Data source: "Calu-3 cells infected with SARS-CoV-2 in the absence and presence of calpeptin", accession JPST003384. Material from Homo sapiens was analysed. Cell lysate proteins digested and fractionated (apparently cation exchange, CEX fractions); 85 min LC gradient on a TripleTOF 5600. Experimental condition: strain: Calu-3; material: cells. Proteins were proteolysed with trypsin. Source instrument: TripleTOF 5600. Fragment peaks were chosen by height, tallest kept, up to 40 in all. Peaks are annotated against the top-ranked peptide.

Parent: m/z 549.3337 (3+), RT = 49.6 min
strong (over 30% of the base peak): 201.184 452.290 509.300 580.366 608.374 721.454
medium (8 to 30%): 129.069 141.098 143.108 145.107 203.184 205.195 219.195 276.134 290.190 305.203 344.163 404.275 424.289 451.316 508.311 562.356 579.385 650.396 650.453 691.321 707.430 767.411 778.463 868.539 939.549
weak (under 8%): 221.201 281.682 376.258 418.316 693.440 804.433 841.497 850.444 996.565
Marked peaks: 276.134 (internal FAG); 281.682 (y2-NH3(2+)); 290.190 (y2(2+)); 424.289 (a1); 451.316 (y1); 509.300 (b2); 562.356 (y2-NH3); 579.385 (y2); 580.366 (a3); 608.374 (b3); 707.430 (y4); 721.454 (b4); 778.463 (y5); 868.539 (b5); 939.549 (b6); 996.565 (b7)
First choice: [iTRAQ8plex]-FGVIFAGAQK[iTRAQ8plex]
Confidence in the match: almost certain
PTMs: an iTRAQ 8-plex tag on the N-terminus and an iTRAQ 8-plex tag on K10
Chemical formula: C64[13C]14H124N18[15N]2O18
Calculated monoisotopic mass: 1644.9813 Da
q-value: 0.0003
Protein match: Phosphoserine aminotransferase (PSAT1, Q9Y617)
Location: 191-200
Protein's organism: Homo sapiens
Observed mass: 1644.979 Da